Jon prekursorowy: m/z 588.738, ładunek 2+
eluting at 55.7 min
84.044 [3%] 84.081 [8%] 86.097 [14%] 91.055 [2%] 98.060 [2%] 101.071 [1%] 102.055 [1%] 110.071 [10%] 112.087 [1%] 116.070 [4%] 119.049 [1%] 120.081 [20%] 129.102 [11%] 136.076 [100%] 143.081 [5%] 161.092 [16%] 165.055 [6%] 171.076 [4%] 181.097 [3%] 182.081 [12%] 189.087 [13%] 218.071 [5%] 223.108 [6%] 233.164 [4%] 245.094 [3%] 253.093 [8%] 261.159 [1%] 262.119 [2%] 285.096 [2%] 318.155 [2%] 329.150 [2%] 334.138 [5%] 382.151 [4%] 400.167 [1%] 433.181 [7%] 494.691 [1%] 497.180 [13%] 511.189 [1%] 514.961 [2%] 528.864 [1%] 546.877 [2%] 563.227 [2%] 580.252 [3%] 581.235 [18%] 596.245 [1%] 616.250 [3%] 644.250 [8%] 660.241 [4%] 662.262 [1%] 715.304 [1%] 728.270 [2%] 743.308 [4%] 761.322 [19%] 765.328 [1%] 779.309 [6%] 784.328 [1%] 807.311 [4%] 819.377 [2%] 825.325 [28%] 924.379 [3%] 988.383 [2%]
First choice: TSYPM(+15.99)HDFY (almost certain, 99%)
Molecular formula: C54H69N11O17S; Calculated monoisotopic mass: 1175.4594 Da; Matched intensity: 69%; Backbone bonds with an ion: 6 of 8; From protein: F-box only protein 11 (FBXO11, Q86XK2); Position in protein: 843-851; Species: Homo sapiens; Order not fixed by the main ion series: T1-S2, H6-D7
Fragment assignments: 182.08 [y1], 329.15 [y2], 581.24 [y4], 728.27 [y5], 825.33 [y6], 988.38 [y7], 189.09 [b2], 563.23 [y4-H2O], 761.32 [y6-CH4SO], 807.31 [y6-H2O], 171.08 [b2-H2O], 334.14 [b3-H2O], 784.33 [b7-CH4SO], 161.09 [a2], 245.09 [int PM(+15.99)], 253.09 [int HD], 497.18 [int PM(+15.99)HD], 644.25 [int PM(+15.99)HDF], 110.07 [imm(H)], 120.08 [imm(F)], 136.08 [imm(Y)]

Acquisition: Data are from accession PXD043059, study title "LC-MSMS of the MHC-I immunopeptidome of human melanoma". This one is from Homo sapiens. Sample conditions: extract: MHC class I immunoprecipitated peptides. These peptides were analyzed without prior protease digestion. The instrument was orbitrap.